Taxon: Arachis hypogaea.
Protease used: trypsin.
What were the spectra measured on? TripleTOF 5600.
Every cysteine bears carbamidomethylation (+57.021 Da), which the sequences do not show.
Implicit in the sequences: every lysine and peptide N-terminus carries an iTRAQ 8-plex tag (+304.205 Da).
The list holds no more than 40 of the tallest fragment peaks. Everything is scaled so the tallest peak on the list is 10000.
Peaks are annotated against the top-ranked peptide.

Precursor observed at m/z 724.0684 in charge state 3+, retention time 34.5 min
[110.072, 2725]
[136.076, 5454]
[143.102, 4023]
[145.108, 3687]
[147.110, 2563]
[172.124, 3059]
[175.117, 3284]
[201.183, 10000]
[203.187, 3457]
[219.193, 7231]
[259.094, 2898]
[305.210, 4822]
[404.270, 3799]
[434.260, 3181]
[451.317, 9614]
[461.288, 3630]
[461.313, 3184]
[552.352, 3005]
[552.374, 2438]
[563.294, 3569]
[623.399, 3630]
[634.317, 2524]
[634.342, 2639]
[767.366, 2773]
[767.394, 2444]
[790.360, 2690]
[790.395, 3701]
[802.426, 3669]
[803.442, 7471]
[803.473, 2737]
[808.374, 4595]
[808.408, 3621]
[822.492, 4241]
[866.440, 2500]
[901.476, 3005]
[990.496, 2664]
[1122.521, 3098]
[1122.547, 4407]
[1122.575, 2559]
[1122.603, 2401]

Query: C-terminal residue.
Lysine, i.e. K.

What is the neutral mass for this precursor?
2169.183 Da, calculated as (m/z − 1.00728) × 3.

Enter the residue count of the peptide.
15 residues long.

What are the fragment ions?
y_1 +K 451.317
y_2 +T 552.374
y_3 +A 623.399
y_5 +AQ 822.492
b_1 +E 434.260
b_2 +E 563.294
b_3 +A 634.342
b_5 +SS 808.408
b_8 +ISN 1122.547
b_5-H2O 790.395
b_7-H2O 990.496
intact tag 305.210

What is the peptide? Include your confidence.
EEASSISNIIAQATK
Confidence in the match: 0.99
Competing matches: none found

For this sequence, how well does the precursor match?
A theoretical m/z of 724.0774 puts the error at -12.4 ppm.

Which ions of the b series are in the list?
b1, b2, b3, b5 and b8.

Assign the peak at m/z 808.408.
For m/z 808.408, the assignment is b_5: the first 5 residues (EEASS), charge 1+.